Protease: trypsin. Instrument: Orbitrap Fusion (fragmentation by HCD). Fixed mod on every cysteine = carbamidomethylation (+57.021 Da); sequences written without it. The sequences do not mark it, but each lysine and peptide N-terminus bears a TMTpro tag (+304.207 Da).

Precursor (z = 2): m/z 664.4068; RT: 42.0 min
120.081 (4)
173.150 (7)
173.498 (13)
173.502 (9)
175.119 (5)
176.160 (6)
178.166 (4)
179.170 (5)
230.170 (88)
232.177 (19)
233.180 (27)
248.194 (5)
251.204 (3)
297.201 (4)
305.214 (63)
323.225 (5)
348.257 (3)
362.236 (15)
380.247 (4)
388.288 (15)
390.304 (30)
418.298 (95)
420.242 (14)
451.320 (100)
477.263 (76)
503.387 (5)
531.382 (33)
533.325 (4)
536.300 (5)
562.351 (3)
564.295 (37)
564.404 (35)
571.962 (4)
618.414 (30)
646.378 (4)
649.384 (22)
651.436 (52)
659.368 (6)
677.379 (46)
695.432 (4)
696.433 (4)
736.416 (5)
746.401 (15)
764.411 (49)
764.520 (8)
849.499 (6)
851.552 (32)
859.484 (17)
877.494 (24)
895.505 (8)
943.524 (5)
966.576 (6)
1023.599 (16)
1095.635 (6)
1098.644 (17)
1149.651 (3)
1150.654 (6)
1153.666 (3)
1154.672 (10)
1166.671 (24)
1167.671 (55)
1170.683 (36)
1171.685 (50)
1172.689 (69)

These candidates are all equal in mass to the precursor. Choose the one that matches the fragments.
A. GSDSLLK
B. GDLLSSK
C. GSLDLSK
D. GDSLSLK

Final answer: D, GDSLSLK.

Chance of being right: 99%
Interpreted peaks: 305.21 intact tag; 362.24 b1; 451.32 y1; 477.26 b2; 536.30 a3; 564.30 b3; 564.40 y2; 649.38 a4; 651.44 y3; 659.37 b4-H2O; 677.38 b4; 736.42 a5; 746.40 b5-H2O; 764.41 b5; 764.52 y4; 849.50 a6; 851.55 y5; 859.48 b6-H2O; 877.49 b6; 966.58 y6